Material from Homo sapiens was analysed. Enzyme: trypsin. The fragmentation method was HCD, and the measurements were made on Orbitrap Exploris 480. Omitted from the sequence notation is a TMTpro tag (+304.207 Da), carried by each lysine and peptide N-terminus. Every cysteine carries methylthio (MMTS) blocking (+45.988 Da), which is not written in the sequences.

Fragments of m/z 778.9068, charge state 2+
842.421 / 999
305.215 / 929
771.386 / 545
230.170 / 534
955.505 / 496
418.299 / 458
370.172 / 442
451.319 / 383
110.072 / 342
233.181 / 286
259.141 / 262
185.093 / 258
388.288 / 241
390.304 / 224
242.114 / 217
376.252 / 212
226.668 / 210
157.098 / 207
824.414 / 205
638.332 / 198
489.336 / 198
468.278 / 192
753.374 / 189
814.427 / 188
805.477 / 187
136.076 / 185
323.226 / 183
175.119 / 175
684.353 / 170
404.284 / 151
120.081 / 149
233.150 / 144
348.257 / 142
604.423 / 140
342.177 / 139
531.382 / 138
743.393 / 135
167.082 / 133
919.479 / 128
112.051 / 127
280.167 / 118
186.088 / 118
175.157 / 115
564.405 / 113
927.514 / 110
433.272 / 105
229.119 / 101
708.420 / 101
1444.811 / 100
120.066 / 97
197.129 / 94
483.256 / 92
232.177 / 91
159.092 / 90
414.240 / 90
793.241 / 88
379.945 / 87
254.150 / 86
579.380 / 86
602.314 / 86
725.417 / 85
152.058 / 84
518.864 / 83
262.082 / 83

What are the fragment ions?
[(120.066, "y1 +T"), (233.150, "y2 +L"), (602.314, "y6"), (468.278, "b1 +Y"), (684.353, "b3 +ES"), (771.386, "b4 +S"), (842.421, "b5 +A"), (955.505, "b6 +L"), (753.374, "b4-18"), (824.414, "b5-18"), (743.393, "a4"), (814.427, "a5"), (927.514, "a6"), (242.114, "int. PSG"), (370.172, "int. PSGQ"), (483.256, "int. PSGQL"), (136.076, "imm. Y"), (305.215, "cleaved tag")]

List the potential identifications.
YESSALPSGQLT
Confidence: very strong

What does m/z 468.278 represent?
The signal at m/z 468.278 corresponds to b1, namely the first residue (Y), charge 1+.

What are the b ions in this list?
b1, b3, b4, b5 and b6.